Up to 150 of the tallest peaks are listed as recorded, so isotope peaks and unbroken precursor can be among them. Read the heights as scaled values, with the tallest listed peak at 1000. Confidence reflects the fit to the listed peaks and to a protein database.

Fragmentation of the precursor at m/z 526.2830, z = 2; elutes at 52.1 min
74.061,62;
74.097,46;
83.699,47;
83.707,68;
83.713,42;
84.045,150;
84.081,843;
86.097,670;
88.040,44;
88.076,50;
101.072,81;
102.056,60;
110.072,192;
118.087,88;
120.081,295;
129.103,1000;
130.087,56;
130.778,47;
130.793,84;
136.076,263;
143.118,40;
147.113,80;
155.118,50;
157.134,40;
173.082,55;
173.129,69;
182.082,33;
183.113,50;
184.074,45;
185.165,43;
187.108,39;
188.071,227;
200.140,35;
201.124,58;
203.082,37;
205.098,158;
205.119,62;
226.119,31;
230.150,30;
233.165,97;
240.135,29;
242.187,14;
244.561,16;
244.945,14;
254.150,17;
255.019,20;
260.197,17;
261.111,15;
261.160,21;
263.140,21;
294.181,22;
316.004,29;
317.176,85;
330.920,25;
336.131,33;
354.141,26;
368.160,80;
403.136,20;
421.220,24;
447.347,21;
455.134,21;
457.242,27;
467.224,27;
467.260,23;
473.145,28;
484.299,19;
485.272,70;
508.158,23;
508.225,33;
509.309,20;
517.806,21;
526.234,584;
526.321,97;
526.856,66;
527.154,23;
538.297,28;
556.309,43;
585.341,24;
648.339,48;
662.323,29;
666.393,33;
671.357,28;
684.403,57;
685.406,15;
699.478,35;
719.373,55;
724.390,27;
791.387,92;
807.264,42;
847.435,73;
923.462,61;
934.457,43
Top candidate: KAAGEKVYW [probable, 90%]
Modifications: none | Monoisotopic mass: 1050.5498 Da | Explained intensity: 24% | Bonds covered: 6 of 8 | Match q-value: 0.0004 | Protein match: FLYWCH-type zinc finger-containing protein 1 (FLYWCH1, Q4VC44) | Organism: Homo sapiens
Annotation: {"84.05": "imm E-H2O", "84.08": "imm K-NH3", "102.06": "imm E", "136.08": "imm Y", "183.11": "b2-NH3", "200.14": "b2", "205.10": "y1", "254.15": "b3-NH3", "368.16": "y2", "457.24": "b5", "467.22": "y3", "585.34": "b6", "666.39": "b7-H2O", "684.40": "b7", "685.41": "b7 13C", "923.46": "y8"}

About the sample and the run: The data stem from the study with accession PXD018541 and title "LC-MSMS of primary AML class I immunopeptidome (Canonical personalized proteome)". Sample origin: Homo sapiens. Sample details: material: leukemic blasts; clinical group: acute myeloid leukemia; extract: MHC class I peptides. The peptides went into the measurement without being digested by a protease. MS instrument: Q Exactive HF.